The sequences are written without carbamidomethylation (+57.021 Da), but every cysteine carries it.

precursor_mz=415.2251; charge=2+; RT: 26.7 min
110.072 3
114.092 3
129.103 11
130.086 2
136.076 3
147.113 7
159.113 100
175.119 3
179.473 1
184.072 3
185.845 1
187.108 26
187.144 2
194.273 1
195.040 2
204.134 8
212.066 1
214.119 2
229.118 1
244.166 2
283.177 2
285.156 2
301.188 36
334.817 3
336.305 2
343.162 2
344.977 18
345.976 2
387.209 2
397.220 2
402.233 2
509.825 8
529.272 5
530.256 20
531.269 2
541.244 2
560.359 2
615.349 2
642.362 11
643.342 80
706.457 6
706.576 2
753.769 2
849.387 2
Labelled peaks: 147.113 -> y1 | 204.134 -> y2 | 301.188 -> y3 | 530.256 -> y5 | 643.342 -> y6 | 187.108 -> b2 | 129.103 -> y1-H2O | 130.086 -> y1-NH3 | 283.177 -> y3-H2O | 397.220 -> y4-H2O | 159.113 -> a2 | 229.118 -> internal LN(deam) | 343.162 -> internal LN(deam)N
Potential peptides:
  SVLN(deam)NPGK: 70%
  SVLNN(deam)PGK: 30%
The doubt is over which residue is modified.
From protein: Voltage-dependent L-type calcium channel subunit beta-3 (CACNB3, P54284) | Organism: Homo sapiens | Observed mass: 828.436 Da

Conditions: The origin of the sample is Homo sapiens. Cleavage enzyme: trypsin. Ion dissociation was performed by HCD.